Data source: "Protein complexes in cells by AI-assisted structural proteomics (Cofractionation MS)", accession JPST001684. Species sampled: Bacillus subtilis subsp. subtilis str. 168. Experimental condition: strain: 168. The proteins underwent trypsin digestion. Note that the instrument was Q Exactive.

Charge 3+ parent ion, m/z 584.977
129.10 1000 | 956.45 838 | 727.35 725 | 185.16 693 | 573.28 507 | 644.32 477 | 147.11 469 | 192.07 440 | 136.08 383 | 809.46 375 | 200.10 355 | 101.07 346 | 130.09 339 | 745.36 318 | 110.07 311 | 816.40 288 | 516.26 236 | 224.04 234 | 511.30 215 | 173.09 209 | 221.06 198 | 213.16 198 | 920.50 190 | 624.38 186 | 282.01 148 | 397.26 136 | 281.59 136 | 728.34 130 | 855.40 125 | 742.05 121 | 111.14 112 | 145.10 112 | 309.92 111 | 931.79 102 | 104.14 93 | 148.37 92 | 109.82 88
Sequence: RMIDGATAQNALNHIK, probability 99%
Modified residues: none; Calculated mass: 1751.9101 Da; Intensity explained: 63%; Bonds covered: 10 of 15; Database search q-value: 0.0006
What each peak is: 101.07 -> imm. Q, 110.07 -> imm. H, 129.10 -> y(1)-18, 130.09 -> y(1)-17, 145.10 -> int(AT-28), 147.11 -> y(1), 173.09 -> int(AT), 200.10 -> int(AQ), 397.26 -> y(3), 511.30 -> y(4), 516.26 -> b(4), 573.28 -> b(5), 624.38 -> y(5), 644.32 -> b(6), 727.35 -> b(7)-18, 728.34 -> b(7)-17, 745.36 -> b(7), 809.46 -> y(7), 816.40 -> b(8), 920.50 -> y(8)-17